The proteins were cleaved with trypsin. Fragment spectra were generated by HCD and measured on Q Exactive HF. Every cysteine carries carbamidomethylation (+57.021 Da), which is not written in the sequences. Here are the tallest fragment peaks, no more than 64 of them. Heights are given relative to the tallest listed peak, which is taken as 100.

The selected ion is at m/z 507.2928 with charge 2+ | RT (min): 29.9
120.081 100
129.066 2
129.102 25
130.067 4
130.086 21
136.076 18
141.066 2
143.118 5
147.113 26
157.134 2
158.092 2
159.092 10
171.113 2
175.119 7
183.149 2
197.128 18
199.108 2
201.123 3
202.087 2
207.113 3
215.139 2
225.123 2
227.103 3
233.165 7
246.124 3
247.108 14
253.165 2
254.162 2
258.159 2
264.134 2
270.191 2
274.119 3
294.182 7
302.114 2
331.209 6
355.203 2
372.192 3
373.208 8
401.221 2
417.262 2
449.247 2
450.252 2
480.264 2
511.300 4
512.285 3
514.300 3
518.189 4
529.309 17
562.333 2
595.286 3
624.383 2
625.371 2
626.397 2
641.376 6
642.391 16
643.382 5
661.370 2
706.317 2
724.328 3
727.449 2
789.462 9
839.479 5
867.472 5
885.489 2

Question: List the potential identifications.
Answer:
- (-17.03)-QLFIRPEK	high

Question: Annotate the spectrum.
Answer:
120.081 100 immonium F
129.066 2 ?
129.102 25 y1-H2O
130.067 4 ?
130.086 21 y1-NH3
136.076 18 ?
141.066 2 ?
143.118 5 ?
147.113 26 y1
157.134 2 ?
158.092 2 ?
159.092 10 ?
171.113 2 ?
175.119 7 ?
183.149 2 ?
197.128 18 a2
199.108 2 internal PE-CO
201.123 3 ?
202.087 2 ?
207.113 3 b2-H2O
215.139 2 ?
225.123 2 b2
227.103 3 internal PE
233.165 7 ?
246.124 3 ?
247.108 14 ?
253.165 2 ?
254.162 2 internal RP
258.159 2 ?
264.134 2 ?
270.191 2 internal IR
274.119 3 ?
294.182 7 ?
302.114 2 ?
331.209 6 ?
355.203 2 ?
372.192 3 b3
373.208 8 y3
401.221 2 ?
417.262 2 internal FIR
449.247 2 ?
450.252 2 ?
480.264 2 ?
511.300 4 y4-H2O
512.285 3 y4-NH3
514.300 3 ?
518.189 4 ?
529.309 17 y4
562.333 2 ?
595.286 3 ?
624.383 2 y5-H2O
625.371 2 y5-NH3
626.397 2 ?
641.376 6 b5
642.391 16 y5
643.382 5 ?
661.370 2 ?
706.317 2 ?
724.328 3 ?
727.449 2 ?
789.462 9 y6
839.479 5 a7
867.472 5 b7
885.489 2 ?

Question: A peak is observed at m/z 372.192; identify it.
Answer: The signal at m/z 372.192 is annotated b3: the first 3 residues (QLF), charge 1+.